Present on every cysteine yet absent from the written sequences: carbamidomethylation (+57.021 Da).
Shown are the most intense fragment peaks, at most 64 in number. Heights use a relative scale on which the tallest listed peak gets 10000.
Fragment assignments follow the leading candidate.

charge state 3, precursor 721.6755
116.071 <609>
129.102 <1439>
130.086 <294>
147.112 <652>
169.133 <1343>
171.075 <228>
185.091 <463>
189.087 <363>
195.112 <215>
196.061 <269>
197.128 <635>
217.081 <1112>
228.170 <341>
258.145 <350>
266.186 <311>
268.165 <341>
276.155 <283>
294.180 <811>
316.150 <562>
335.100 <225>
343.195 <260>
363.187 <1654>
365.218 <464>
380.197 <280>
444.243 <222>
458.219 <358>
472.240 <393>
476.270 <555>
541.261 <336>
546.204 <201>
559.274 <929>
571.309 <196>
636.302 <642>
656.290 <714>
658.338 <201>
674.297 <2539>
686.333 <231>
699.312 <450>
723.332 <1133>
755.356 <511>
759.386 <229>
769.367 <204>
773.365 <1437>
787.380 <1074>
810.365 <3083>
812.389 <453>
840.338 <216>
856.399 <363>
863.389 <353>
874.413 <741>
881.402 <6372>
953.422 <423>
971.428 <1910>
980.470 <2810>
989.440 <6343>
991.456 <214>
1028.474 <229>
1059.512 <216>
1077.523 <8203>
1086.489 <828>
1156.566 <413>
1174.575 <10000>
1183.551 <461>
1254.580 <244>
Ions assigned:
| m/z | ion |
|---|---|
| 1174.575 | y11 |
| 1077.523 | y10 |
| 881.402 | y8 |
| 989.440 | b9 |
| 810.365 | y7 |
| 980.470 | y9 |
| 674.297 | b6 |
| 971.428 | b9-H2O |
| 363.187 | y3 |
| 129.102 | y1-H2O |
| 169.133 | int(PV-CO) |
| 723.332 | y6 |
| 217.081 | b2 |
| 787.380 | b7 |
| 559.274 | b5 |
| 1086.489 | b10 |
| 294.180 | int(PPV) |
| 874.413 | b8 |
| 656.290 | b6-H2O |
| 147.112 | y1 |
| 636.302 | y5 |
| 197.128 | int(PV) |
| 316.150 | b3 |
| 476.270 | y4 |
| 755.356 | b15-H2O 2+ |
| 365.218 | int(PPVA) |
| 1183.551 | b11 |
| 1156.566 | y11-H2O |
| 472.240 | int(KDDL) |
| 189.087 | a2 |
| 856.399 | b8-H2O |
| 863.389 | y8-H2O |
| 258.145 | y2-H2O |
| 268.165 | int(PVA) |
| 228.170 | int(VK) |
| 541.261 | b5-H2O |
| 130.086 | y1-NH3 |
| 276.155 | y2 |
| 343.195 | int(DVK) |
| 759.386 | a7 |
| 335.100 | int(SSC) |
| 444.243 | b4 |
| 1059.512 | y10-H2O |
| 195.112 | int(PP) |
| 769.367 | b7-H2O |
Plausible peptides: {"TDVKDDLSDPPVASSCISEK": "very high, 99%"}
Chemical formula: C89H147N23O37S
Calculated monoisotopic mass: 2162.0049 Da
Precursor mass error: -0.1 ppm
Share of listed intensity explained: 90%
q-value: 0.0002
Observed mass: 2162.005 Da
Stretches of unproven order: T1-D2

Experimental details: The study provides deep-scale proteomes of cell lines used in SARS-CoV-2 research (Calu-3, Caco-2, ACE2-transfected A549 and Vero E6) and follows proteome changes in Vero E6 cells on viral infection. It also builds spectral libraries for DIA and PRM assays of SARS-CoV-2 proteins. The proteins were cleaved with trypsin. For these measurements the instrument was Orbitrap Fusion Lumos.